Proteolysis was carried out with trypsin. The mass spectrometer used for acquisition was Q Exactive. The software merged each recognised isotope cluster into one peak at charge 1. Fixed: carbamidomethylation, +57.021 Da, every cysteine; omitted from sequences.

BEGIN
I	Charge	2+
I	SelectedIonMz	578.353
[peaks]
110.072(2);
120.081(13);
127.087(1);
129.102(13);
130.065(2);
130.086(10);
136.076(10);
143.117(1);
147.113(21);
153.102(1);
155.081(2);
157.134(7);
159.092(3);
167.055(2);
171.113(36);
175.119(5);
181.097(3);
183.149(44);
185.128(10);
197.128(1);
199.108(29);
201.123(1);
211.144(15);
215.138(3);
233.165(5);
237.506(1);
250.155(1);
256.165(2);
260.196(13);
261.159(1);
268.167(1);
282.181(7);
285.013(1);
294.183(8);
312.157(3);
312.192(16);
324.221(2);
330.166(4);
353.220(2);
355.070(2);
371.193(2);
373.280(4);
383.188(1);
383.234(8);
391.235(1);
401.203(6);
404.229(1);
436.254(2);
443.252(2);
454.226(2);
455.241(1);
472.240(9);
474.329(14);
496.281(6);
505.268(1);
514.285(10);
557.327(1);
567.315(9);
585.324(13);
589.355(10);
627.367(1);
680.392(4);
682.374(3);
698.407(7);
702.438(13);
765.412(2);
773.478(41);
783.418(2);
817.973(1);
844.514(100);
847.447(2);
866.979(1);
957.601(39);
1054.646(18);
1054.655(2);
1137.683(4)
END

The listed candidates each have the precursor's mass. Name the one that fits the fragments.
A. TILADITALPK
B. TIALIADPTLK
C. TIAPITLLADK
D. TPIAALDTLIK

Answer: D
Matching b and y ions: 5 for A, 5 for B, 5 for C and 14 for D.

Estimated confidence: firm
Fragment assignments:
  844.514 y8
  183.149 internal-PI-28
  773.478 y7
  957.601 y9
  171.113 a2
  199.108 b2
  147.113 y1
  1054.646 y10
  312.192 b3
  211.144 internal-PI
  474.329 y4
  702.438 y6
  260.196 y2
  129.102 y1-18
  130.086 y1-17
  185.128 internal-IA
  589.355 y5
  294.183 b3-18
  157.134 internal-IA-28
  282.181 internal-PIA
  401.203 internal-ALDT
  373.280 y3
  330.166 internal-LDT
  312.157 internal-LDT-18
  181.097 b2-18
  215.138 internal-TL
  682.374 b7
  765.412 b8-18
  353.220 internal-PIAA
  436.254 b5-18
  371.193 internal-AALD
  443.252 internal-LDTL
  783.418 b8
  256.165 internal-IAA
  197.128 internal-TL-18